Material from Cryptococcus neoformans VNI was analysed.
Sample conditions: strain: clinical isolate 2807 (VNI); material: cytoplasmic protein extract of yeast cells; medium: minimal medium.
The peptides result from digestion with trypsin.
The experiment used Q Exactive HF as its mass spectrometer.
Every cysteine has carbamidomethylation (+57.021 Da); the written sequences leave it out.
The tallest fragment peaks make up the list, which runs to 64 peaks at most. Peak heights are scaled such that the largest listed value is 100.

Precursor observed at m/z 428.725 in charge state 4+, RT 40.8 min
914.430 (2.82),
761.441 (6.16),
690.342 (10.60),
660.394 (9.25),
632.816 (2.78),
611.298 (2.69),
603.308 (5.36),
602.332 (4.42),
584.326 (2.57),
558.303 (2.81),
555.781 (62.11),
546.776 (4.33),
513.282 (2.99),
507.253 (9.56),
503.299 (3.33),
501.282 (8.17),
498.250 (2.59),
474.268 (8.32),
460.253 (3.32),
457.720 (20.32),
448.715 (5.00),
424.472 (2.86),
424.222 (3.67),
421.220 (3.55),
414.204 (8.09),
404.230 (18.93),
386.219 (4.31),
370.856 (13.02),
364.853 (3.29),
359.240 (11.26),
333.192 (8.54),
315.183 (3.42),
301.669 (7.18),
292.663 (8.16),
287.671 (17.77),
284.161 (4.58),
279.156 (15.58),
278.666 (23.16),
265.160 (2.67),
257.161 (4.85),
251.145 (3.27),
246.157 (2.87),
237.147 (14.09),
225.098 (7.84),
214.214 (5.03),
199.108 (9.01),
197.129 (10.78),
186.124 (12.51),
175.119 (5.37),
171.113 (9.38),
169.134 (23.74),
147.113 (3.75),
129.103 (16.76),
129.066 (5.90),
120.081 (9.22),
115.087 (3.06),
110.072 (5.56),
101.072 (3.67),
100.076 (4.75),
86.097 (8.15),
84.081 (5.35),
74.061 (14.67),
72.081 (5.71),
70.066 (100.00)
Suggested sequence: AGKFPTPVSHSEDLAR
Confidence: secure
Alternative assignments: none
Modifications: none
Share of listed intensity explained: 77%
Protein match: Ribosomal protein (CNAG_02144, J9VQI1)
Organism: Cryptococcus neoformans
Precursor neutral mass: 1710.871 Da
Order taken from the database: A1-G2
Fragment assignments:
- 70.066: imm P
- 72.081: imm V
- 74.061: imm T
- 84.081: imm K-NH3
- 86.097: imm L/I
- 101.072: a2
- 110.072: imm H
- 120.081: b3-H2O^2
- 129.066: b2
- 169.134: int PV-CO
- 171.113: int PT-CO
- 175.119: y1
- 186.124: int GK
- 197.129: int PV
- 199.108: int PT
- 225.098: int SH
- 246.157: y2
- 251.145: b5^2
- 257.161: b3
- 284.161: int PVS
- 292.663: b6-H2O^2
- 301.669: b6^2
- 333.192: int GKF
- 359.240: y3
- 370.856: y10^3
- 386.219: b4-H2O
- 404.230: b4
- 414.204: y7^2
- 421.220: int PVSH
- 424.222: parent-H2O^4
- 424.472: parent-NH3^4
- 448.715: y8-H2O^2
- 457.720: y8^2
- 474.268: y4
- 498.250: y9-H2O^2
- 501.282: b5
- 507.253: y9^2
- 546.776: b11-NH3^2
- 555.781: y10^2
- 602.332: b6
- 603.308: y5
- 611.298: b12-NH3^2
- 690.342: y6
- 914.430: y8